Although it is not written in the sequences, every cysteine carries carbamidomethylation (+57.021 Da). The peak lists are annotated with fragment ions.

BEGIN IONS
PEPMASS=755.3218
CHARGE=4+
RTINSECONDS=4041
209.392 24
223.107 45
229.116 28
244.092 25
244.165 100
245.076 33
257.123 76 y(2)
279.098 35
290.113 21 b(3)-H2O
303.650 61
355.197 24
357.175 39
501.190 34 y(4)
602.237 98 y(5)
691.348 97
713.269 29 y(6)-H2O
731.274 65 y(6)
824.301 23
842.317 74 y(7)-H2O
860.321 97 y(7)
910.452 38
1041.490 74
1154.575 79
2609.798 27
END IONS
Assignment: GSYDETDSLDKLKDAYNNEEETDETH [0.60]

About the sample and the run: Source organism: Streptococcus mutans serotype C. Experimental condition: material: cytoplasmic membrane; medium: Terleckyj defined medium; genotype: srtA deletion. The sample was digested using trypsin. Instrument = Q Exactive HF.